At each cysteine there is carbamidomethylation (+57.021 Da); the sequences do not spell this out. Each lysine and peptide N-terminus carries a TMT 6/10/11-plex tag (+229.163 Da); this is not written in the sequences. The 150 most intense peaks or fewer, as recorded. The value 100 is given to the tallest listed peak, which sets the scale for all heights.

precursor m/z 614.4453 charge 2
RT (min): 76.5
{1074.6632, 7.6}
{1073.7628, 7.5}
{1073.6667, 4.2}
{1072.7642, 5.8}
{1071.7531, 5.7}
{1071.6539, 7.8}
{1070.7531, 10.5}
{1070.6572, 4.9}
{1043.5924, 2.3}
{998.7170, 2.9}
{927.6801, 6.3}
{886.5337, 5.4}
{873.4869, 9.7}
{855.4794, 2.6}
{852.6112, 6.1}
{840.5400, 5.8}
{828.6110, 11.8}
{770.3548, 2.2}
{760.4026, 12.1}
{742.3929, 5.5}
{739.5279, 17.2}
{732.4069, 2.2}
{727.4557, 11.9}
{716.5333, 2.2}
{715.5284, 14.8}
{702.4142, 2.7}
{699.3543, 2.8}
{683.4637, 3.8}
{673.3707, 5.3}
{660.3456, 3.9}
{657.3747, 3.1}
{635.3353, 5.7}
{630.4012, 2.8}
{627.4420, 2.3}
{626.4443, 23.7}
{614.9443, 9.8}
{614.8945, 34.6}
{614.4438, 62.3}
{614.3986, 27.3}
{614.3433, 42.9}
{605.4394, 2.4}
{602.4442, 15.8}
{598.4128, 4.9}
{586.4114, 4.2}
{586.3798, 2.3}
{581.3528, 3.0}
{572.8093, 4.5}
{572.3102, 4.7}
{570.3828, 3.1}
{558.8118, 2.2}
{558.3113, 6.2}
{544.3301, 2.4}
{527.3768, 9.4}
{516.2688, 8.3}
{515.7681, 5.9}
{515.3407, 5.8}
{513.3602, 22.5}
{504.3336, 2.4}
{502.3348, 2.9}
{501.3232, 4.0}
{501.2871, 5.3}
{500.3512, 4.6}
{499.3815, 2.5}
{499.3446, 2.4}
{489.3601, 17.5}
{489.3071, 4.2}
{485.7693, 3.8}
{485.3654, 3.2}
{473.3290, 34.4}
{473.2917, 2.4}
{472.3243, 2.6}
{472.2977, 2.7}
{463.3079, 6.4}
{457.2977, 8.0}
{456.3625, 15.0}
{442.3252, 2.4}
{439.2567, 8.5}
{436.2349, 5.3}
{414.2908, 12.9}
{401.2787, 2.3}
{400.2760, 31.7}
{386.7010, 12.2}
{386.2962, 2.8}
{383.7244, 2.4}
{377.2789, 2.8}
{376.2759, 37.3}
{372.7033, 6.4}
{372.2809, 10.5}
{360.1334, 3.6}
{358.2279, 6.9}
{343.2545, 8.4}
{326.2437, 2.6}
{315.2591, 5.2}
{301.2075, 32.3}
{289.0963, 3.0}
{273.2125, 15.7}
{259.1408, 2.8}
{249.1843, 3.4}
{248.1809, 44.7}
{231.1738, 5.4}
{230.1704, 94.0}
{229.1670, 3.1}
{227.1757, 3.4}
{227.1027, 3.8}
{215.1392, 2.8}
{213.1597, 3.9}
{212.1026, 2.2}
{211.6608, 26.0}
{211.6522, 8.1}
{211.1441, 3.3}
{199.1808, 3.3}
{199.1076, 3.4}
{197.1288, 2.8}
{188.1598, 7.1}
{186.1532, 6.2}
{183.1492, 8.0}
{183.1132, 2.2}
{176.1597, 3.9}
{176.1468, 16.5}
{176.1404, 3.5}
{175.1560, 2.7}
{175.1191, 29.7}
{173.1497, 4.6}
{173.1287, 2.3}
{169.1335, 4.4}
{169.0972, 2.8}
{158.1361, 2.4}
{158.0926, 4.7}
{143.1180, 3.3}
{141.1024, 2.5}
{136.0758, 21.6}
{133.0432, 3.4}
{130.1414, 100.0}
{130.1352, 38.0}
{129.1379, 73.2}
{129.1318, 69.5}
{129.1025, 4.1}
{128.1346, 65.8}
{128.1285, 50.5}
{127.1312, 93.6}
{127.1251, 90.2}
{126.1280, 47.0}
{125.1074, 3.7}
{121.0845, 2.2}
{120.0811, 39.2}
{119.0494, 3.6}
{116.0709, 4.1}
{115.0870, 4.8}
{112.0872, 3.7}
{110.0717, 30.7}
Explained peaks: 376.2759 (y1) | 489.3601 (y2) | 602.4442 (y3) | 715.5284 (y4) | 828.6110 (y5) | 927.6801 (y6) | 301.2075 (b1) | 400.2760 (b2) | 513.3602 (b3) | 626.4443 (b4) | 739.5279 (b5) | 852.6112 (b6) | 273.2125 (a1) | 372.2809 (a2) | 485.3654 (a3) | 605.4394 (parent-H2O 2+) | 614.4438 (parent 2+) | 326.2437 (internal VIL) | 230.1704 (tag ion) | 126.1280 (reporter) | 127.1251 (reporter) | 127.1312 (reporter) | 128.1285 (reporter) | 128.1346 (reporter) | 129.1318 (reporter) | 129.1379 (reporter) | 130.1352 (reporter) | 130.1414 (reporter) | 231.1738 (tag ion 13C) | 377.2789 (y1 13C) | 401.2787 (b2 13C) | 614.9443 (parent 2+ 13C) | 627.4420 (b4 13C) | 716.5333 (y4 13C)
Candidate: AVILLLK 0.99
Chemical formula: C54[13C]8H112N10[15N]2O12
Monoisotopic mass: 1226.8732 Da
Share of listed intensity explained: 56%
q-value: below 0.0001
From protein: HNH nuclease (Synpcc7942_2202, Q31L37)
Residues: 22-28
Taxon: Synechococcus elongatus
Measured neutral mass: 1226.876 Da
Likely co-fragmented peptide: LAIAEIITR, 2+, precursor 614.90. Ions: 175.1191 (y1) | 414.2908 (b2) | 502.3348 (y4) | 527.3768 (b3) | 598.4128 (b4) | 702.4142 (y6) | 727.4557 (b5) | 840.5400 (b6) | 886.5337 (y8)

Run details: Organism(s): Synechococcus elongatus PCC 7942 = FACHB-805. The sample: strain: PCC 7942; method: TMT labelling, nanoLC-MS/MS Q Exactive HF-X, HCD DDA; mixed conditions: uninduced, 2 h induced, 4 h induced degron system (3 replicates each). Enzyme used for proteolysis: trypsin.